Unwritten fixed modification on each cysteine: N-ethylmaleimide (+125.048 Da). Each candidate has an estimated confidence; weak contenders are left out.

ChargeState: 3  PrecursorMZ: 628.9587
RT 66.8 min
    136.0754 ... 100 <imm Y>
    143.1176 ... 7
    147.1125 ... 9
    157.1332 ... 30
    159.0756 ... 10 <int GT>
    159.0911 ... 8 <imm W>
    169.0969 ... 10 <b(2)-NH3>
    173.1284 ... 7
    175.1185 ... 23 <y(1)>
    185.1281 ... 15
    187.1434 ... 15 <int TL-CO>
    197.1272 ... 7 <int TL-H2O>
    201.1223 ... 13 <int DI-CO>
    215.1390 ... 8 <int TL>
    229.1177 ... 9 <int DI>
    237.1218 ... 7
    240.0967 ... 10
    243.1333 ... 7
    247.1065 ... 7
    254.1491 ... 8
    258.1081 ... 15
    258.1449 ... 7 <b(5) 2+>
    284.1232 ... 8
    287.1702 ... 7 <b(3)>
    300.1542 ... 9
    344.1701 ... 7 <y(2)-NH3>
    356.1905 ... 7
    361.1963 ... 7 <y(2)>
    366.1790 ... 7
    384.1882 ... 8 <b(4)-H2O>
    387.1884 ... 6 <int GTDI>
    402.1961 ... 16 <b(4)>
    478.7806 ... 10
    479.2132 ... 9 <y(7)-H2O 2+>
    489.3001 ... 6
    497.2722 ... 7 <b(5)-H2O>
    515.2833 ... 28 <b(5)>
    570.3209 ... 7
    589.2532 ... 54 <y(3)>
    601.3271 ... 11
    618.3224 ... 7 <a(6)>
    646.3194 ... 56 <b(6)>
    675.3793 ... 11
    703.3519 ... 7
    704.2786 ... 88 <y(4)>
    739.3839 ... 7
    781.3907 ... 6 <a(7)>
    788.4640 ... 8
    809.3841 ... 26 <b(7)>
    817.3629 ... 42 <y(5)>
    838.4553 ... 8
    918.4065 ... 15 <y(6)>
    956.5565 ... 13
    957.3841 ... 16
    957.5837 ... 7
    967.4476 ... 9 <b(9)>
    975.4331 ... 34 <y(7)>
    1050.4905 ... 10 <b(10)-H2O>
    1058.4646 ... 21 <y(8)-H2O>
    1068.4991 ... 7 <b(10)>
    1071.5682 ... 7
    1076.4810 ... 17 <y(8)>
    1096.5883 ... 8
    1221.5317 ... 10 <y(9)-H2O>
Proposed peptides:
#1 KGTDIMYTGTLDCWR (very high)
Chemical formula: C82H125N21O26S2; Theoretical neutral mass: 1883.8546 Da; Mass error: -0.2 ppm; Explained intensity: 72%; Bond coverage: 12 of 14; Precursor neutral mass: 1883.854 Da

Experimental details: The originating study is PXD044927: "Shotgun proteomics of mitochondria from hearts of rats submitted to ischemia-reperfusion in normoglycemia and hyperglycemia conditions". Sampled organism(s): Rattus norvegicus. Mitochondria isolated from perfused hearts; proteins briefly run into SDS-PAGE, single band excised, trypsin digested; label-free LC-MS/MS on Q Exactive HF. Experimental condition: material: cardiac mitochondria; treatment: ex vivo ischemia-reperfusion; medium: hyperglycemic Krebs-Henseleit buffer. Cleaved with trypsin. Acquisition instrument: Q Exactive HF.